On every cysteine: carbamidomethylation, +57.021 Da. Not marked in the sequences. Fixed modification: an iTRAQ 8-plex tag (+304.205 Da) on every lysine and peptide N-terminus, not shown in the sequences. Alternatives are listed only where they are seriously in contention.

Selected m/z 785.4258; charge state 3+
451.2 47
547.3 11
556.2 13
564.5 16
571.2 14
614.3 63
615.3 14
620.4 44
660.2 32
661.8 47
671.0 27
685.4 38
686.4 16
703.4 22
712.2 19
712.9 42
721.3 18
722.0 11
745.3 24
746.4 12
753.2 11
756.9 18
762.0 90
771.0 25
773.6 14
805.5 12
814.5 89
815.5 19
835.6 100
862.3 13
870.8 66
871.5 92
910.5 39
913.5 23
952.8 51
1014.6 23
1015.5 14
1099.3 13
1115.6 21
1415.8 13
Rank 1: AANLAHDNQTTVEAYK [0.99]
Elemental formula: C88[13C]14H164N28[15N]2O33
Precursor mass error: +2.9 ppm
Explained intensity: 68%
Backbone bonds with an ion: 9 of 15
Protein: Eisosome protein 1 (EIS1, Q05050)
Protein's organism: Saccharomyces cerevisiae
Precursor neutral mass: 2353.256 Da
Residues the ladder does not order: A1-A5, H6-N8
Matched peaks: [(451.2, "y1"), (547.3, "b8-H2O++"), (556.2, "b8++"), (614.3, "y2"), (615.3, "y2 isotope"), (620.4, "b9++"), (661.8, "b10-H2O++"), (671.0, "b10++"), (685.4, "y3"), (686.4, "y3 isotope"), (721.3, "b11++"), (762.0, "b12-H2O++"), (771.0, "b12++"), (805.5, "y11++"), (814.5, "y4"), (815.5, "y4 isotope"), (835.6, "b13++"), (870.8, "b14++"), (913.5, "y5"), (952.8, "b15++"), (1014.6, "y6"), (1015.5, "y6 isotope"), (1115.6, "y7")]

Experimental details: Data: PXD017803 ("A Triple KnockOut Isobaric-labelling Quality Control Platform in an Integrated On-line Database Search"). Origin (species): Saccharomyces cerevisiae. Cleaved with trypsin. Acquired with CID fragmentation. The fragment scans are low resolution (about ±0.5 m/z).